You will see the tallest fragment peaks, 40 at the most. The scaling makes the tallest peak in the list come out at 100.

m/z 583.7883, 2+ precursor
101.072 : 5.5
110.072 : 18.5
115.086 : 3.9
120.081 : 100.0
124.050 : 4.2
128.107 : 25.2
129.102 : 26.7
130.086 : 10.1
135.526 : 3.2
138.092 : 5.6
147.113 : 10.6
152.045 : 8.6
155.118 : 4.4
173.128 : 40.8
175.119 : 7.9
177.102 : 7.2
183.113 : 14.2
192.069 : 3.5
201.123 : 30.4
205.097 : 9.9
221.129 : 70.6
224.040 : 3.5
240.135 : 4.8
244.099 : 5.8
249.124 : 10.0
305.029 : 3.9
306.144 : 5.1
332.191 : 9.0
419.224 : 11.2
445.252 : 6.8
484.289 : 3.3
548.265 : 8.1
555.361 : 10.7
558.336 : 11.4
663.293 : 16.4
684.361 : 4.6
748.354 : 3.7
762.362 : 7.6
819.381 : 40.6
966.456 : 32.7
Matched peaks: 120.081 (immonium F); 129.102 (y1-18); 130.086 (y1-17); 147.113 (y1); 173.128 (a2); 183.113 (b2-18); 201.123 (b2); 221.129 (int. TF-28); 249.124 (int. TF); 419.224 (b4); 748.354 (y7); 819.381 (y8); 966.456 (y9)
Possible identities:
* VTFANSDGLDK [favoured, 75%]
* none of these [outside chance, 25%]
Precursor neutral mass: 1165.562 Da

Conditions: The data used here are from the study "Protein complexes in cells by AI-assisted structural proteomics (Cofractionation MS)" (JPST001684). This one is from Bacillus subtilis subsp. subtilis str. 168. The protease used was trypsin. Instrument = Q Exactive.